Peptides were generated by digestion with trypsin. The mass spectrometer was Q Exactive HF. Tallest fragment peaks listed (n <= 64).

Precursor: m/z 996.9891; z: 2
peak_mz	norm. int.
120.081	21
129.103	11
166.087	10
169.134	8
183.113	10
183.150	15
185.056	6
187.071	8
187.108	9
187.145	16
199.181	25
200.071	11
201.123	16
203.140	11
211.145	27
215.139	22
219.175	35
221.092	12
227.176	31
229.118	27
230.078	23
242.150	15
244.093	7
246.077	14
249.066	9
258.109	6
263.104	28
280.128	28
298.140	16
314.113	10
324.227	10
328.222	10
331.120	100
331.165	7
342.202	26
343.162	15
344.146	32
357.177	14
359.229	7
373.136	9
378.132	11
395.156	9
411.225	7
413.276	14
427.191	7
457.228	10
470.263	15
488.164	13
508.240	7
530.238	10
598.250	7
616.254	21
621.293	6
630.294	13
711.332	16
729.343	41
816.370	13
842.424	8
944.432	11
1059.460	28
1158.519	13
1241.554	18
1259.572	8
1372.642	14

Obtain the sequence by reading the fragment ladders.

The 2+ precursor at m/z 996.9891 corresponds to a neutral mass of 1991.964 Da.

Start at 19.018 (water plus a proton) and follow the y series from the C-terminus:
y1 166.087: +147.069 = F
y2 280.128: +114.041 = N
y3 395.156: +115.028 = D
y4 508.240: +113.084 = L/I
MH+ minus the last y ion: 1484.73 = residues left unassigned

Stepping through the b ions from the N-terminus, beginning from a proton (1.007):
b? 258.109: +257.102 = possibly A + W, or E + Q
b? 373.136: +115.027 = D
b? 488.164: +115.028 = D
b? 616.254: +128.090 = K
b? 729.343: +113.089 = L/I
b? 816.370: +87.027 = S
b? 944.432: +128.062 = Q
b? 1059.460: +115.028 = D
b? 1158.519: +99.059 = V
b? 1259.572: +101.053 = T
b? 1372.642: +113.070 = L/I

From b 1372.642, y 508.240 and the neutral mass: 113.10 = L/I

From these steps alone: <257.102>DDKLSQDVTLLLDNF. L stands for leucine or isoleucine, which have the same mass.

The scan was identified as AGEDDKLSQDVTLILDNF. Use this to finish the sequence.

AGE weighs 257.101, for the gap of 257.102.
Its calculated mass is 1991.969 Da, and the precursor gives 1991.964.

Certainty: very strong, 99%
Peak identities:
  120.081 imm(F)
  166.087 y1
  258.109 b3
  263.104 y2-NH3
  280.128 y2
  328.222 internal TLI
  342.202 internal ILD
  343.162 internal QDV
  373.136 b4
  378.132 y3-NH3
  395.156 y3
  488.164 b5
  508.240 y4
  530.238 b10++
  598.250 b6-H2O
  616.254 b6
  621.293 b12-H2O++
  630.294 b12++
  711.332 b7-H2O
  729.343 b7
  816.370 b8
  944.432 b9
  1059.460 b10
  1158.519 b11
  1241.554 b12-H2O
  1259.572 b12
  1372.642 b13